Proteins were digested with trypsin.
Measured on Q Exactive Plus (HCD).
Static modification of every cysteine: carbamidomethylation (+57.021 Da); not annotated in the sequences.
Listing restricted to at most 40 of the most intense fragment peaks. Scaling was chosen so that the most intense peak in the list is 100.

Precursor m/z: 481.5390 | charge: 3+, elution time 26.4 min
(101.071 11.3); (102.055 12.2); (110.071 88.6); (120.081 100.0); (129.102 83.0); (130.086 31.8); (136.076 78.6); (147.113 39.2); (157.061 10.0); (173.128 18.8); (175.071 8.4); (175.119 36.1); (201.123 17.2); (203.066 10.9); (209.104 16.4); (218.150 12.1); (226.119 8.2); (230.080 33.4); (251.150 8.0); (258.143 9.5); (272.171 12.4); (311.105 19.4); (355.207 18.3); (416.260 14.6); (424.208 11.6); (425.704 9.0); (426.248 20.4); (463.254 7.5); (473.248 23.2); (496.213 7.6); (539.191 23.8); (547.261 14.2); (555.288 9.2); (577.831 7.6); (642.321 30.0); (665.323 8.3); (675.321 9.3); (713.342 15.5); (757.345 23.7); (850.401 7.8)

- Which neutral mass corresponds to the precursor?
  The m/z less the proton mass (1.00728), all multiplied by 3, is 1441.595 Da.

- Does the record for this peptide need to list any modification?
  Modified: yes (oxidation on M2).

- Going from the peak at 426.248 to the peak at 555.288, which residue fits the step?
  The gap equals 129.040 and corresponds to glutamate (E), which has a residue mass of 129.043.

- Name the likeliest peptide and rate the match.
  YM[Oxidation]NNFDSEAHAK
Match confidence: very high, 99%

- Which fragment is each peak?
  {"120.081": "immonium F", "110.071": "immonium H", "129.102": "y1-H2O", "136.076": "immonium Y", "147.113": "y1", "130.086": "y1-NH3", "642.321": "y6", "539.191": "b4", "757.345": "y7", "426.248": "y4", "311.105": "b2", "355.207": "y3", "201.123": "y2-NH3", "209.104": "int(AH)", "102.055": "immonium E", "218.150": "y2", "203.066": "int(DS)", "555.288": "y5", "175.071": "int(DS-CO)"}

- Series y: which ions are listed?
  y1, y2, y3, y4, y5, y6 and y7.

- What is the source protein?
  Integrator complex subunit 10 (INTS10, Q9NVR2), residues 294 to 305.